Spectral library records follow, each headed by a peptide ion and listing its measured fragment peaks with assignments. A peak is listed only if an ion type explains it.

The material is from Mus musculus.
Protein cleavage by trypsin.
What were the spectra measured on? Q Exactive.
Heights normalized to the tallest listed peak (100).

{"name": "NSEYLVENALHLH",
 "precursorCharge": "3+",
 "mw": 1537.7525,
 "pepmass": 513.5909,
 "peakList": [[110.07, 35, "imm H"], [136.08, 100, "imm Y"], [156.08, 47, "y_1"], [174.09, 46, "a_2"], [185.06, 14, "b_2-NH3"], [185.16, 30, "internal LV-CO"], [189.09, 15, "internal SE-CO"], [202.08, 49, "b_2"], [213.16, 13, "internal LV"], [217.08, 16, "internal SE"], [229.12, 13, "internal VE"], [249.16, 46, "internal YL-CO"], [251.15, 28, "y_2-H2O"], [265.12, 21, "internal EY-CO"], [269.16, 24, "y_2"], [277.15, 29, "internal YL"], [293.11, 19, "internal EY"], [313.12, 15, "b_3-H2O"], [331.12, 24, "b_3"], [364.23, 10, "internal LHL"], [380.14, 18, "internal SEY"], [406.22, 41, "y_3"], [408.21, 19, "y_7-H2O²⁺"], [466.75, 31, "y_8²⁺"], [519.30, 25, "y_4"], [523.29, 18, "y_9²⁺"], [590.34, 17, "y_5"], [704.38, 45, "y_6"], [815.42, 17, "y_7-H2O"], [833.43, 61, "y_7"], [932.49, 51, "y_8"], [1045.58, 12, "y_9"]]}
Assignment confidence: high

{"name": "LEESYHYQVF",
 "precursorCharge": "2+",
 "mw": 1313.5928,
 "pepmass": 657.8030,
 "peakList": [[101.07, 9, "imm Q"], [102.06, 14, "imm E"], [110.07, 36, "imm H"], [120.08, 59, "imm F"], [136.08, 30, "imm Y"], [166.09, 46, "y_1"], [215.14, 100, "a_2"], [243.13, 65, "b_2"], [265.15, 15, "y_2"], [301.13, 9, "internal YH"], [388.16, 7, "internal SYH"], [517.20, 11, "internal ESYH"], [693.33, 8, "y_5"], [759.33, 11, "b_6"], [922.39, 17, "b_7"], [943.43, 7, "y_7"], [1050.45, 29, "b_8"], [1072.48, 19, "y_8"], [1149.51, 7, "b_9"], [1201.50, 8, "y_9"]]}
Assignment confidence: high